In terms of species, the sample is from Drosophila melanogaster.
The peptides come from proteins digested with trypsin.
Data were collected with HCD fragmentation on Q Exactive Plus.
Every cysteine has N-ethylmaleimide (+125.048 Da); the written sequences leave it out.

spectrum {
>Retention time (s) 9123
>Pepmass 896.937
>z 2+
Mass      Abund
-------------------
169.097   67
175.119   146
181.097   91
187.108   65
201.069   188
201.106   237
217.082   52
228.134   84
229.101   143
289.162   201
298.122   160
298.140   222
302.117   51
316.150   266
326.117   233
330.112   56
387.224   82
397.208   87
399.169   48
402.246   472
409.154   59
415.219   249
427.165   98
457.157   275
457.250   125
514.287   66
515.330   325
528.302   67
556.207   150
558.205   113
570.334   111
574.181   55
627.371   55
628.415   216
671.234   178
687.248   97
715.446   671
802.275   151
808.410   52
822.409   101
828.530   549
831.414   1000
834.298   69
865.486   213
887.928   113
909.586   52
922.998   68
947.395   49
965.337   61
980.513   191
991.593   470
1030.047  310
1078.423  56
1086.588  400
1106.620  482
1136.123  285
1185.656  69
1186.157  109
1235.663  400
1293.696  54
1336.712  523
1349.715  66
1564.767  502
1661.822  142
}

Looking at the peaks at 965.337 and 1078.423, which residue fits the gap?
The match is leucine or isoleucine (L/I): gap 113.086, residue mass 113.084.

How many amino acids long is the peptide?
14 residues in total.

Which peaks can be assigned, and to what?
831.414 [y13^2]; 715.446 [y6]; 828.530 [y7]; 1336.712 [y11]; 1564.767 [y12]; 1106.620 [y9]; 402.246 [y3]; 991.593 [y8]; 1235.663 [y10]; 515.330 [y4]; 457.157 [b3]; 201.106 [a2]; 326.117 [internal PC]; 628.415 [y5]; 289.162 [y2]; 671.234 [internal PCTED]; 298.122 [internal PC-CO]; 802.275 [b6]; 556.207 [internal PCTE]; 175.119 [y1]; 229.101 [b2]; 1661.822 [y13]; 558.205 [b4]; 887.928 [p-H2O^2]; 822.409 [y13-H2O^2]; 427.165 [internal PCT]; 687.248 [b5]; 228.134 [internal LN]; 834.298 [internal PCTEDY]; 965.337 [b7]; 409.154 [internal PCT-H2O]; 330.112 [internal CT]; 1078.423 [b8]; 574.181 [internal CTED]; 302.117 [internal CT-CO]

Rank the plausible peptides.
MPCTEDYLSLILNR
Match probability: 0.99

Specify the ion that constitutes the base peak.
That peak, m/z 831.414, is y13^2: the last 13 residues (PCTEDYLSLILNR), charge 2+.

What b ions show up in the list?
b2, b3, b4, b5, b6, b7 and b8.

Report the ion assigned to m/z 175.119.
m/z 175.119, ion y1, the last residue (R), charge 1+.

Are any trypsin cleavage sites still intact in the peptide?
It has none.